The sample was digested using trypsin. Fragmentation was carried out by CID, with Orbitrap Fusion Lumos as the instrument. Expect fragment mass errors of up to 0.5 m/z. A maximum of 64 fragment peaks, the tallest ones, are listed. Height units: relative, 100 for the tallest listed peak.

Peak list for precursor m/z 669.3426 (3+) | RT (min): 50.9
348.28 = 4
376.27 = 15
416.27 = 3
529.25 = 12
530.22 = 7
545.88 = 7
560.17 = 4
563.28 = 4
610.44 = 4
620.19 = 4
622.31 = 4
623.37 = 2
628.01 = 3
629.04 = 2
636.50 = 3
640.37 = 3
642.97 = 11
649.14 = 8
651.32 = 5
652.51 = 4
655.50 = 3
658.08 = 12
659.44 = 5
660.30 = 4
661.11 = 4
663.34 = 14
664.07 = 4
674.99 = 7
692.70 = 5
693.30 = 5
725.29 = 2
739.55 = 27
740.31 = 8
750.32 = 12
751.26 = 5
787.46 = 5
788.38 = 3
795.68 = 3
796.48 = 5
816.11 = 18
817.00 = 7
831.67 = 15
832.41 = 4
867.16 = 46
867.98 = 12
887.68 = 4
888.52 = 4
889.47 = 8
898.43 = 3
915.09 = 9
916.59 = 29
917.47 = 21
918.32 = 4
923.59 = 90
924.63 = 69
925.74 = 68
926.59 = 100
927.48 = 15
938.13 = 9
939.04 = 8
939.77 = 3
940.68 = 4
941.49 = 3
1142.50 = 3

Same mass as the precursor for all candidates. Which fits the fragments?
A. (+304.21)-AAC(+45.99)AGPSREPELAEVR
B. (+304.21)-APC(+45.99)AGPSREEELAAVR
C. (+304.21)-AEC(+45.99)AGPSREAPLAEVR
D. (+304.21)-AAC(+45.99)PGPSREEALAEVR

Pick B, (+304.21)-APC(+45.99)AGPSREEELAAVR. Per candidate, the matched b and y ions number 4 for A, 19 for B, 6 for C and 12 for D.

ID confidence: very strong
Fragment annotation: 348.28 = a1, 376.27 = b1, 416.27 = y4, 529.25 = y5, 545.88 = b8 2+, 610.44 = b9 2+, 622.31 = b3, 640.37 = y6-H2O, 663.34 = prec-H2O 3+, 693.30 = b4, 739.55 = b11 2+, 750.32 = b5, 751.26 = b5 isotope, 787.46 = y7, 788.38 = y7 isotope, 816.11 = y15 2+, 831.67 = b13 2+, 867.16 = b14 2+, 916.59 = b15 2+ or y8